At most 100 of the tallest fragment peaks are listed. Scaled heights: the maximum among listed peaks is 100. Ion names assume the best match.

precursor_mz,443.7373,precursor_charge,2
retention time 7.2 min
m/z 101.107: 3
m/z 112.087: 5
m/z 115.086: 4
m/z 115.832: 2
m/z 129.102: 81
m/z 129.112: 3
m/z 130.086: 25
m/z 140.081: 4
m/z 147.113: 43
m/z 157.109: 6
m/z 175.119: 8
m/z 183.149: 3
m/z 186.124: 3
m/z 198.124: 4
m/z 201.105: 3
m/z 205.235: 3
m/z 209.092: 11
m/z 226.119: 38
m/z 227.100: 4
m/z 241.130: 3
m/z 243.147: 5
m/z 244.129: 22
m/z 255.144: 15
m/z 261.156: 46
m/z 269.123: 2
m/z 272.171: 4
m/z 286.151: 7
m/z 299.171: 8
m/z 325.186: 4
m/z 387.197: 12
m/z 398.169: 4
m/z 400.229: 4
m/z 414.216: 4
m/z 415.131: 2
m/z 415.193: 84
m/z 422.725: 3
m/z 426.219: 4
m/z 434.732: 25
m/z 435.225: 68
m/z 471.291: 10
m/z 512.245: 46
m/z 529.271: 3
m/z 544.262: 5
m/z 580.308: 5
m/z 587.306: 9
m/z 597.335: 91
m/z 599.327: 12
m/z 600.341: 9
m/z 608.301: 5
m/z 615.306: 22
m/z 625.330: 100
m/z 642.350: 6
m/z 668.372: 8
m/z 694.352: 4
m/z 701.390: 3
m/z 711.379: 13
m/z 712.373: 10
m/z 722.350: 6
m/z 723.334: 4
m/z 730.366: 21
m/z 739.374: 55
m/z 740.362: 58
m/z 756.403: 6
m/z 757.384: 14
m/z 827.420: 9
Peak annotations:
  175.119 y1
  272.171 y2
  400.229 y4
  599.327 y6
  730.366 y7
  244.129 b4^2
  544.262 b5
  615.306 b6
  157.109 y1-18
  255.144 y2-17
  694.352 b7-18
  129.112 a1
  587.306 a6
  434.732 parent-18^2
  435.225 parent-17^2
  112.087 imm. R-17
Top candidate: RMAQGAPR
Probability correct: 0.99
Alternatives: -
Modified residues: none
Formula: C35H63N15O10S
Theoretical neutral mass: 885.4603 Da
Precursor mass error: -0.3 ppm
Share of listed intensity explained: 21%
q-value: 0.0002
Taxon: Akkermansia muciniphila
Likely interfering peptide: REEPINK, charge 2, m/z 443.24; its peaks: y1 147.113, y2 261.156, b2 286.151, b3 415.193, y4 471.291, b4 512.245, b5 625.330, b6 739.374

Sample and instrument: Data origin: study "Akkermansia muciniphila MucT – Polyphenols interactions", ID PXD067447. Taxonomy: Akkermansia muciniphila ATCC BAA-835. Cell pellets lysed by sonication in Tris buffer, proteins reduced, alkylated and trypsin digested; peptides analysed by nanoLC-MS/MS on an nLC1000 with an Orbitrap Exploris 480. Sample details: strain: MucT (ATCC BAA-835); material: cells; medium: basal medium; treatment: vehicle control; time: 21 h. For digestion, trypsin was used. Instrument = Orbitrap Exploris 480; fragmentation = HCD.